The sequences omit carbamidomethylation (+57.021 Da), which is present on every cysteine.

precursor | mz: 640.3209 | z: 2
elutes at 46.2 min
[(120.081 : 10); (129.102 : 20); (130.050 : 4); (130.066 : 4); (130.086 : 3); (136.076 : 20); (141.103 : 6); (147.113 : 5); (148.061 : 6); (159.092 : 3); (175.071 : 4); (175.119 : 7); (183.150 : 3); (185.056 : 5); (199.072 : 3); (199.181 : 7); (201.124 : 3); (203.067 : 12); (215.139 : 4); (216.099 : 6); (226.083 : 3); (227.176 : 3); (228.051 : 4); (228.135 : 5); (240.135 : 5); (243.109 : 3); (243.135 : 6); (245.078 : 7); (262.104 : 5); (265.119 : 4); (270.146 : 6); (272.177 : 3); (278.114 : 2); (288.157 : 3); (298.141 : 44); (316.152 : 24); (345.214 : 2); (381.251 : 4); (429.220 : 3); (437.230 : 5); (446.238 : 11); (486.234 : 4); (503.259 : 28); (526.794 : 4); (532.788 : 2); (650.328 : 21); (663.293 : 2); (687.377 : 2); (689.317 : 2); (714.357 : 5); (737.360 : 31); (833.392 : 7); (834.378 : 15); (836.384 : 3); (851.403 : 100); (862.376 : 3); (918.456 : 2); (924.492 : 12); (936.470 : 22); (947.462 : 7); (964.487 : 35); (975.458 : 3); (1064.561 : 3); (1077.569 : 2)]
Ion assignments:
- y1 +R, 175.119
- y4 +PSS, 446.238
- y5 +G, 503.259
- y6 +F, 650.328
- y7 +S, 737.360
- y8 +N, 851.403
- y9 +I, 964.487
- y10 +L, 1077.569
- b2 +DS, 203.067
- b3 +L, 316.152
- y5-NH3, 486.234
- y8-H2O, 833.392
- y8-NH3, 834.378
- y9-NH3, 947.462
- b2-H2O, 185.056
- b3-H2O, 298.141
- a2, 175.071
- a3, 288.157
- int. LI-CO, 199.181
- int. SL, 201.124
- int. LI, 227.176
- int. IN, 228.135
- Imm-F, 120.081
Match: DSLINSFGPSSR (firm)
Mods: none
Formula: C54H86N16O20
Monoisotopic mass: 1278.6204 Da
Precursor error: +5.3 ppm
Cleavages seen: 8 of 11
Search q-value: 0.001
Neutral mass: 1278.627 Da
Stretches of unproven order: D1-S2, P9-S11

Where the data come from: The proteins had been digested by trypsin. The instrument was Orbitrap Fusion Lumos.